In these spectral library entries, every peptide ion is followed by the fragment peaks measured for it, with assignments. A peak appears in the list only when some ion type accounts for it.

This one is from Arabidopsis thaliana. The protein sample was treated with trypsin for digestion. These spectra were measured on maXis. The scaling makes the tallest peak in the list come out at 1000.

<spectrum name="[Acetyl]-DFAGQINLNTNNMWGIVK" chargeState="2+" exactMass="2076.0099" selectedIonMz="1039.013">
<mz>674.311 1176.584 1403.708 416.285 561.231 376.150 901.439 1289.666 960.481 1062.537 1516.800 305.113 433.173 533.236 246.179</mz>
<rel_int>1000 878 707 552 543 512 447 432 399 380 350 332 277 254 169</rel_int>
<ann>"b6" "y10" "y12" "y4" "b5" "b3" "b8" "y11" "y17^2+" "y9" "y13" "b2" "b4" "a5" "y2"</ann>
</spectrum>
How sure: very likely, 85%

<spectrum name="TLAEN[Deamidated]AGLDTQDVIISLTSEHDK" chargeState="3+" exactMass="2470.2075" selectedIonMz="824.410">
<mz>1029.510 935.974 286.177 1129.044 1093.525 916.439 215.139 601.283 753.032 971.503 230.114 583.271 415.218 716.314 1028.999 615.278 1084.521 1142.590 907.456 842.415 818.414 754.366 387.226</mz>
<rel_int>1000 693 570 553 497 474 468 381 284 216 197 194 177 172 160 143 142 135 130 117 114 113 110</rel_int>
<ann>"y9" "y17^2+" "b3" "y21^2+" "y20^2+" "y8" "b2" "b6" "y21^3+" "y18^2+" "int. TQ" "b6-H2O" "b4" "y6" "y19^2+" "y5" "y20-H2O^2+" "y10" "y16^2+" "y15-NH3^2+" "prec-H2O^3+" "b8-NH3" "a4"</ann>
</spectrum>
How sure: near certain, 98%